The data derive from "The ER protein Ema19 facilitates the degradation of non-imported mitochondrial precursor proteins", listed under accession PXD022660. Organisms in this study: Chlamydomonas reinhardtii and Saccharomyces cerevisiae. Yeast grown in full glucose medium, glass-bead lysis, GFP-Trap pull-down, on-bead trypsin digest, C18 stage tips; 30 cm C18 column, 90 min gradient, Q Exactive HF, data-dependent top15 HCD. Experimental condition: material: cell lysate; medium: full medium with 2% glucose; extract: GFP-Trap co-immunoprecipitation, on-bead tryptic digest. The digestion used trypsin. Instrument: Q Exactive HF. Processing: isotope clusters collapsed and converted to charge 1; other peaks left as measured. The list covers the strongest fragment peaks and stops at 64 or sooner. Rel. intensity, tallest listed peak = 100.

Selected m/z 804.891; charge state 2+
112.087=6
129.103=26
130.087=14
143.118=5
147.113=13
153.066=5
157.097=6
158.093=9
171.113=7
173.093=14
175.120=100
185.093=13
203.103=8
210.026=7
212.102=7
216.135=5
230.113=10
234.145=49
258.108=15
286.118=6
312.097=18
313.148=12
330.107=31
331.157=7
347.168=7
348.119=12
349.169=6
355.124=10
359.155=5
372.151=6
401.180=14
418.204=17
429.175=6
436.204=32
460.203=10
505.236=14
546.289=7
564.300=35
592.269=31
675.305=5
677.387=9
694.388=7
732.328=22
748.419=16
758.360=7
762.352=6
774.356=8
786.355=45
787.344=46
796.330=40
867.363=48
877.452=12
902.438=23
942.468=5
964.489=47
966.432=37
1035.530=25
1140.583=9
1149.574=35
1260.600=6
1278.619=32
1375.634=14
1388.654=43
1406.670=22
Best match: TTQENASEAIKSDSK
Conf.: 0.99
Modifications: none
Elemental formula: C64H109N19O29
Share of listed intensity explained: 48%
Cleavages seen: 13 of 14
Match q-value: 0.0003
Taxon: Saccharomyces cerevisiae
Measured neutral mass: 1607.767 Da
Peak identities:
  234.15 y2
  964.49 y9
  1388.65 y13-H2O
  1149.57 y11
  564.30 y5
  436.20 y4
  1278.62 y12
  129.10 y1-H2O
  1035.53 y10
  1406.67 y13
  732.33 b7
  748.42 y7
  258.11 internal QE
  1375.63 b13
  130.09 y1-NH3
  147.11 y1
  185.09 b2-H2O
  313.15 b3-H2O
  877.45 y8
  460.20 b4
  230.11 internal TQ
  677.39 y6
  203.10 b2
  331.16 b3
  212.10 internal TQ-H2O
  546.29 y5-H2O
  1260.60 b12
  349.17 y3
  372.15 internal QEN
  216.14 y2-H2O
  359.16 internal TQE